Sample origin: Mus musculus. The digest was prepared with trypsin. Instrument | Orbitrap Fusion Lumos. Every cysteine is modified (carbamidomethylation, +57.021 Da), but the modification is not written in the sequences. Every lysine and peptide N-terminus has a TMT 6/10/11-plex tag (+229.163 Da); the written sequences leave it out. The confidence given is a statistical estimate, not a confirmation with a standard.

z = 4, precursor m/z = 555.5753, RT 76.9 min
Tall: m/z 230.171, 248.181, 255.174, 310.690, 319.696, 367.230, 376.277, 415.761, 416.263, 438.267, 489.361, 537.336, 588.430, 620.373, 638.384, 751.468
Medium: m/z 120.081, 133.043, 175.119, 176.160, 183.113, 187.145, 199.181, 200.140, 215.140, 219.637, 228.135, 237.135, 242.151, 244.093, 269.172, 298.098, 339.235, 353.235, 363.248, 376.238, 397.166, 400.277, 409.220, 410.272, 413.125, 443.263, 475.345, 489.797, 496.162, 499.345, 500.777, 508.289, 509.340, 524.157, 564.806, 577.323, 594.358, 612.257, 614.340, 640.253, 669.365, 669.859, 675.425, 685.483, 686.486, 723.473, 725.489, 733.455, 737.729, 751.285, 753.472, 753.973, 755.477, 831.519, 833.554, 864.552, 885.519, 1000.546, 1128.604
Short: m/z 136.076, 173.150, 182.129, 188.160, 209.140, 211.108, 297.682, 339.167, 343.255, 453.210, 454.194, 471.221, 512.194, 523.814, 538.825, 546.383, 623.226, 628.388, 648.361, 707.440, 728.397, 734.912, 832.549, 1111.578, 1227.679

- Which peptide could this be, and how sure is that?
  HAVTLLQVQDCHVLK, 99%

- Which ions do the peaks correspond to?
  imm C(cam) (133.04) | int. TL-CO (187.15) | int. QV-CO (200.14) | int. HV-CO (209.14) | int. TL (215.14) | b2++ (219.64) | int. QV (228.14) | whole tag (230.17) | int. HV (237.14) | int. LQ (242.15) | int. QD (244.09) | b3++ (269.17) | int. CH (298.10) | b4-H2O++ (310.69) | b4++ (319.70) | a1 (339.24) | y4++ (363.25) | b1 (367.23) | b5++ (376.24) | y1 (376.28) | int. CHV (397.17) | a2 (410.27) | int. DCH (413.13) | b2 (438.27) | y5++ (443.26) | int. QVQD (471.22) | y2 (489.36) | y6++ (500.78) | a3 (509.34) | int. DCHV (512.19) | b3 (537.34) | y7++ (564.81) | y3 (588.43) | y8++ (614.34) | b4-H2O (620.37) | b4 (638.38) | y9-H2O++ (669.37) | y9-NH3++ (669.86) | a5 (723.47) | y4 (725.49) | b5-H2O (733.46) | y10++ (734.91) | b5 (751.47) | b6 (864.55) | y5 (885.52) | y6 (1000.55) | y7-NH3 (1111.58) | y7 (1128.60) | y8 (1227.68)

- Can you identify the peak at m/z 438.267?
  Ion b2 is the peak at m/z 438.267: the first 2 residues (HA), charge 1+.

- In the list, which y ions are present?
  y1, y2, y3, y4, y5, y6, y7, y8 and y10.

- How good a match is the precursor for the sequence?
  The calculated m/z equals 555.5738; accordingly, the error equals +2.7 ppm.